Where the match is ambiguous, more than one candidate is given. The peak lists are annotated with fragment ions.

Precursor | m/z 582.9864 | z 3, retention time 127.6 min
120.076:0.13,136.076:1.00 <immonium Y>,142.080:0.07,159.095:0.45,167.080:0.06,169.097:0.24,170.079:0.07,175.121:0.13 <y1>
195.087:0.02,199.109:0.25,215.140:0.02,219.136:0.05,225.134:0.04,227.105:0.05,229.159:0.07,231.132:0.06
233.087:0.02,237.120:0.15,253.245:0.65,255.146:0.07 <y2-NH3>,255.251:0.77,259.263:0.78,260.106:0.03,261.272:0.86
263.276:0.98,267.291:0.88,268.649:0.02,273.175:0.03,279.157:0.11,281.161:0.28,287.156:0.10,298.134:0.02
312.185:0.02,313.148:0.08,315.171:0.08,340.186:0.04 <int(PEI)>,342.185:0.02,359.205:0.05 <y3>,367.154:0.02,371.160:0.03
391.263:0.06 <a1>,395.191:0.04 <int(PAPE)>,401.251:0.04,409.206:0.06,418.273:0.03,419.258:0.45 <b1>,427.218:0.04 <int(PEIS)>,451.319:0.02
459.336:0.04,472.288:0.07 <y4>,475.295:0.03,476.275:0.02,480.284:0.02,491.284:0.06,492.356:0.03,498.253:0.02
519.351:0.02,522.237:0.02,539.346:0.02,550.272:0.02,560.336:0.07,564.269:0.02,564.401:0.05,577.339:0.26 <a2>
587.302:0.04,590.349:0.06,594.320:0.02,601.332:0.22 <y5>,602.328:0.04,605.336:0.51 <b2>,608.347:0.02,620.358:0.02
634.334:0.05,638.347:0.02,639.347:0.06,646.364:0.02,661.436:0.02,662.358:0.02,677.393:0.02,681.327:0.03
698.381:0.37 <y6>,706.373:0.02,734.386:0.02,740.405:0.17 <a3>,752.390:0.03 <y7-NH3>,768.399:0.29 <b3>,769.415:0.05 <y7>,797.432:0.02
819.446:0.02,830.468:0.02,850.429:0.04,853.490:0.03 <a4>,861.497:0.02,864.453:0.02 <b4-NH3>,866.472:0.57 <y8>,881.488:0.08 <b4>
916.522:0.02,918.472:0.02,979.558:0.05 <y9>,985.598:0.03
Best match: (tmtpro)-NWYLPAPEISPR 99%
Mods: a TMTpro tag on the N-terminus
Molecular formula: C76[13C]7H124N18[15N]2O21
Mass error: -3.0 ppm
Explained intensity: 34%
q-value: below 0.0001
Residues the ladder does not order: S10-P11

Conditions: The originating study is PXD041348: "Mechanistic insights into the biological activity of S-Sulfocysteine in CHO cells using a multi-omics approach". The sample under study is from Cricetulus griseus. The sample: run type: fraction series; strain: CHO-K1 GS; material: cells; extract: tryptic peptides, high pH reversed-phase fraction; fraction: fraction 3. Proteolysis: trypsin. Instrument used: timsTOF Pro.